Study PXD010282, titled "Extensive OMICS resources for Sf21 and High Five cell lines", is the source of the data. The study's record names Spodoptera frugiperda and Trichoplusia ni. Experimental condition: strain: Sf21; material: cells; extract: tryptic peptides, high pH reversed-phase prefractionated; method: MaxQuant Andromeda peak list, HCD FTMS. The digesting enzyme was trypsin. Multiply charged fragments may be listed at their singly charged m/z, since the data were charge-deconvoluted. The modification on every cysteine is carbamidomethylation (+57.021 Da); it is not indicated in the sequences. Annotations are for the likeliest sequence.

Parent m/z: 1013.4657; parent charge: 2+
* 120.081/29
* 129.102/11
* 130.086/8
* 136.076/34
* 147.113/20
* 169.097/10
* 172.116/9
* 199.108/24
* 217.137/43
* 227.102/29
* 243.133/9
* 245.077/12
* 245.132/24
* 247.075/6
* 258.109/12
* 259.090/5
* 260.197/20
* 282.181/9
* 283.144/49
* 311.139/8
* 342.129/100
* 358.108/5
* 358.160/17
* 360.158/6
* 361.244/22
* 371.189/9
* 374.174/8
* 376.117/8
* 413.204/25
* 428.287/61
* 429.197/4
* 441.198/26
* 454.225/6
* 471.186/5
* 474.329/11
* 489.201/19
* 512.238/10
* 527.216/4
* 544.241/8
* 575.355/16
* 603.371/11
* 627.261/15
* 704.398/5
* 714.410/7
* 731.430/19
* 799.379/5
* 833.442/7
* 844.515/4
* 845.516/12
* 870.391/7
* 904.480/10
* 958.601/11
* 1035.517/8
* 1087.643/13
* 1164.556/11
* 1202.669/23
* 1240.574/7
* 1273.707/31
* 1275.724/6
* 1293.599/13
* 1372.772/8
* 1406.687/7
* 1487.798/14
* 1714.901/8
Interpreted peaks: [(147.113, "y1 +K"), (260.197, "y2 +L"), (428.287, "y4 +PA"), (575.355, "y5 +F"), (704.398, "y6 +E"), (833.442, "y7 +E"), (904.480, "y8 +A"), (1035.517, "y9 +M"), (1164.556, "y10 +E"), (1293.599, "y11 +E"), (1406.687, "y12 +L"), (245.132, "b2 +ML"), (374.174, "b3 +E"), (489.201, "b4 +D"), (129.102, "y1-H2O"), (130.086, "y1-NH3"), (471.186, "b4-H2O"), (217.137, "a2"), (282.181, "internal-PAL"), (358.108, "internal-EDM-H2O"), (358.160, "internal-LED"), (360.158, "internal-DML"), (376.117, "internal-EDM"), (120.081, "immonium F")]
Candidate sequences:
1. MLEDMLEEMAEEFPALK: 99%
Theoretical neutral mass: 2024.9145 Da
Intensity explained: 37%
Precursor neutral mass: 2024.917 Da